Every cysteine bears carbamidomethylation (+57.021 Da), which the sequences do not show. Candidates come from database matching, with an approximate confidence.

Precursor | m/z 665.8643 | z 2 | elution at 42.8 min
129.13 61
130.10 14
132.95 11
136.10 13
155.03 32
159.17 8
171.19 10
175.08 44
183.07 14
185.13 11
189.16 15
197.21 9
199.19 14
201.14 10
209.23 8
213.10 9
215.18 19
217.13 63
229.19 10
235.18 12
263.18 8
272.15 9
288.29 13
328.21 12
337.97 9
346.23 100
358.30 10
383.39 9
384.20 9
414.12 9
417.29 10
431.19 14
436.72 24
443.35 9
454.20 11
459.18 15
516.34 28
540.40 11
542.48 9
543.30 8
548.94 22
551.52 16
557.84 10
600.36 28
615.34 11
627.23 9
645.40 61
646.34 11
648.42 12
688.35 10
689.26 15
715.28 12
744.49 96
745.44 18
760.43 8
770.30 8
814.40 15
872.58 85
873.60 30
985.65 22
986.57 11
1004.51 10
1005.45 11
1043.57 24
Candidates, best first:
- TDEIKVEVLER, 0.99
Modifications: none
Formula: C57H99N15O21
Species: Mycolicibacterium smegmatis
Precursor neutral mass: 1329.714 Da
Residues whose order the peaks leave open: L9-E10
What each peak is:
129.13 61 unknown
130.10 14 unknown
132.95 11 unknown
136.10 13 unknown
155.03 32 unknown
159.17 8 unknown
171.19 10 unknown
175.08 44 y_1
183.07 14 unknown
185.13 11 unknown
189.16 15 a_2
197.21 9 unknown
199.19 14 b_2-H2O
201.14 10 unknown
209.23 8 unknown
213.10 9 unknown
215.18 19 unknown
217.13 63 b_2
229.19 10 unknown
235.18 12 unknown
263.18 8 unknown
272.15 9 unknown
288.29 13 unknown
328.21 12 b_3-H2O
337.97 9 unknown
346.23 100 b_3
358.30 10 unknown
383.39 9 unknown
384.20 9 unknown
414.12 9 unknown
417.29 10 y_3
431.19 14 a_4
436.72 24 unknown
443.35 9 unknown
454.20 11 unknown
459.18 15 b_4
516.34 28 y_4
540.40 11 unknown
542.48 9 unknown
543.30 8 unknown
548.94 22 unknown
551.52 16 unknown
557.84 10 y_9++
600.36 28 unknown
615.34 11 y_10++
627.23 9 unknown
645.40 61 y_5
646.34 11 y_5 isotope
648.42 12 unknown
688.35 10 unknown
689.26 15 unknown
715.28 12 unknown
744.49 96 y_6
745.44 18 y_6 isotope
760.43 8 unknown
770.30 8 unknown
814.40 15 unknown
872.58 85 y_7
873.60 30 y_7 isotope
985.65 22 y_8
986.57 11 y_8 isotope
1004.51 10 unknown
1005.45 11 unknown
1043.57 24 unknown

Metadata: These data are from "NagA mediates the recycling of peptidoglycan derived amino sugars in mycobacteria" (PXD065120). The biological source of the sample is Mycolicibacterium smegmatis. Experimental condition: material: whole cells; medium: Middlebrook 7H9; time: mid-exponential phase (OD600 0.8); genotype: wild type. Enzymatic digestion was performed using trypsin. Analysis was carried out on Orbitrap Fusion. Fragment m/z values are accurate only to about 0.5.